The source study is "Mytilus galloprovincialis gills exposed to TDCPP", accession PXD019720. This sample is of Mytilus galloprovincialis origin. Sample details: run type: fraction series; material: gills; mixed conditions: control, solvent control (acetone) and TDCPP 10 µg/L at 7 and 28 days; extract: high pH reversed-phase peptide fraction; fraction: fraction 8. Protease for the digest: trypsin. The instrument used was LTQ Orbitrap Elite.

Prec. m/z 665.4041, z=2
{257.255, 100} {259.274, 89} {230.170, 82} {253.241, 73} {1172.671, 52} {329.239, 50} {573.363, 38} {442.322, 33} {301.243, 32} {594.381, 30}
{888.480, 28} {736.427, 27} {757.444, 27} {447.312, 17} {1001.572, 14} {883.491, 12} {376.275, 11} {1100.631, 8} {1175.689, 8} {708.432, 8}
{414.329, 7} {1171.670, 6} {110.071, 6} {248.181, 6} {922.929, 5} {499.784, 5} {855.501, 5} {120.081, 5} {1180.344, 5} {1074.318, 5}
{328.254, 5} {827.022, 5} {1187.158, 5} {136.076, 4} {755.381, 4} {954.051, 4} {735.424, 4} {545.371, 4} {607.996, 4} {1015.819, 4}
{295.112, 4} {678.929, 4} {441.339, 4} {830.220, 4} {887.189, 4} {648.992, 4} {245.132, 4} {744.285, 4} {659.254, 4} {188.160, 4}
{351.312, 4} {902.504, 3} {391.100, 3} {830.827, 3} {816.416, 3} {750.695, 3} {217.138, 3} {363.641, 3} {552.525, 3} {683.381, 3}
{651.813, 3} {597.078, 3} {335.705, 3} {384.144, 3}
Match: (tmt)-VIMYFAK(tmt)
Certainty: 99%
Other candidates: nothing close
Modified residues: a TMT 6/10/11-plex tag on the N-terminus and a TMT 6/10/11-plex tag on K7; Formula: C59[13C]8H106N10[15N]2O13S; Monoisotopic mass: 1328.7932 Da; Precursor error: +0.3 ppm; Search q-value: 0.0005; Measured neutral mass: 1328.794 Da; Stretches of unproven order: none
What each peak is:
* 376.28 = y1
* 447.31 = y2
* 594.38 = y3
* 757.44 = y4
* 888.48 = y5
* 1001.57 = y6
* 329.24 = b1
* 442.32 = b2
* 573.36 = b3
* 736.43 = b4
* 883.49 = b5
* 301.24 = a1
* 414.33 = a2
* 545.37 = a3
* 708.43 = a4
* 855.50 = a5
* 120.08 = immonium F
* 136.08 = immonium Y
* 230.17 = cleaved tag